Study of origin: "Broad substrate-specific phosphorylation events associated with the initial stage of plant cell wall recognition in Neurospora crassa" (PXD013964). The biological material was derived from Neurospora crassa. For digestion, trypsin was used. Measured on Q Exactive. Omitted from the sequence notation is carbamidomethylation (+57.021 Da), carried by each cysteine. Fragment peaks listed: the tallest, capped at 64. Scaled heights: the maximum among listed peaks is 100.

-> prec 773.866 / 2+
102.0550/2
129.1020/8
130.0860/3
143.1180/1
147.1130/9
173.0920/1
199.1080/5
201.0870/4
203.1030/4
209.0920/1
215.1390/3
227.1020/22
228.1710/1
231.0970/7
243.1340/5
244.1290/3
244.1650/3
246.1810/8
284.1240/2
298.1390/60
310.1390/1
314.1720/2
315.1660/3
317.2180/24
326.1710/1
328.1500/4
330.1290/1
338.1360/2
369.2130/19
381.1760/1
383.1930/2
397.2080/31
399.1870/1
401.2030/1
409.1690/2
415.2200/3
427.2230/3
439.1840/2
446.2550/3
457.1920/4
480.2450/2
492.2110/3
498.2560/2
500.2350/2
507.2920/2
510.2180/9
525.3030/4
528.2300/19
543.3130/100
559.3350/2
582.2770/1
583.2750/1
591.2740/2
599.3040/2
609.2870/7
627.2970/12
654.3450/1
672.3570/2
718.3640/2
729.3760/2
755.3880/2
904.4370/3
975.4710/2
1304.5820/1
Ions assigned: 147.1130 -> y1, 244.1650 -> y2, 718.3640 -> y8, 904.4370 -> y10, 975.4710 -> y11, 1304.5820 -> y14, 243.1340 -> b2, 314.1720 -> b3, 129.1020 -> y1-H2O, 130.0860 -> y1-NH3, 215.1390 -> a2, 102.0550 -> E immonium
Proposed peptides:
#1 LEAEEAGEASGSATPK	0.90
Modified residues: none
Molecular formula: C63H103N17O28
Monoisotopic mass: 1545.7158 Da
Intensity explained: 9%
Bond coverage: 7 of 15
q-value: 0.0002
Protein: Nuclear segregation protein (NCU05304, Q7S8Z6)
Location: 444-459
Neutral mass: 1545.717 Da
Residues the ladder does not order: L1-E2, G7-E8, A9-T14